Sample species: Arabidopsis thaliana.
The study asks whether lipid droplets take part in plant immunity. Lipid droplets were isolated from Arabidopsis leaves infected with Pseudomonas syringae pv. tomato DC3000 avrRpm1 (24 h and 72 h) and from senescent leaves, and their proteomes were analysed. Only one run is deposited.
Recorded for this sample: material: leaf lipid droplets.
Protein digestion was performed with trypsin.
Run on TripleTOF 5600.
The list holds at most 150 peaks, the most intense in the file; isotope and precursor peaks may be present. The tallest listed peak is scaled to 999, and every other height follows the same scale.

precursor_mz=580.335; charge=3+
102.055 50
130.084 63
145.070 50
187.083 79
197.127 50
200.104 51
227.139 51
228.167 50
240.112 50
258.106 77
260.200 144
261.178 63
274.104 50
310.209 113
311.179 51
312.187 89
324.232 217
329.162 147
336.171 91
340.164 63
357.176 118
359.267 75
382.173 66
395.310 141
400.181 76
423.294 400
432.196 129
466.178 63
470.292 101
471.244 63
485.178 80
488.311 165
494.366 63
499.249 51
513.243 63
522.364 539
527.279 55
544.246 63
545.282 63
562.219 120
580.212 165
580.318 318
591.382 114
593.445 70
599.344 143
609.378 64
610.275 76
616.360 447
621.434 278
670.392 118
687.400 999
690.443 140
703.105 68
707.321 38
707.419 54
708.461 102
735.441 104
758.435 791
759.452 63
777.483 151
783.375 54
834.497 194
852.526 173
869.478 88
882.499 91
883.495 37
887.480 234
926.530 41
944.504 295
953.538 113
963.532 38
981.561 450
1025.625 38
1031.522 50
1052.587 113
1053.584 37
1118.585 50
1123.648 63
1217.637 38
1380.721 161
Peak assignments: 260.200 y2 +LK, 359.267 y3 +V, 488.311 y4 +E, 616.360 y5 +Q, 687.400 y6 +A, 758.435 y7 +A, 887.480 y8 +E, 944.504 y9 +G, 1031.522 y10 +S, 1118.585 y11 +S, 1217.637 y12 +V, 197.127 b2 +VP, 310.209 b3 +I, 423.294 b4 +L, 522.364 b5 +V, 621.434 b6 +V, 708.461 b7 +S, 852.526 b9 +SG, 981.561 b10 +E, 1052.587 b11 +A, 1123.648 b12 +A, 1380.721 b14 +QE, 130.084 y1-NH3, 470.292 y4-H2O, 599.344 y5-NH3, 869.478 y8-H2O, 690.443 b7-H2O, 777.483 b8-H2O, 834.497 b9-H2O, 963.532 b10-H2O, 494.366 a5, 200.104 internal AQ, 258.106 internal QE, 274.104 internal SGE, 357.176 internal QEV, 400.181 internal EAAQ, 102.055 Imm-E, 1053.584 b11 isotope
Interpretation: VPILVVSSGEAAQEVLK
Confidence: 95%
Runners-up: n/a
Molecular formula: C78H135N19O25; Calculated monoisotopic mass: 1737.9877 Da; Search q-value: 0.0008; Neutral mass: 1737.983 Da; Order not fixed by the main ion series: V1-P2, L16-K17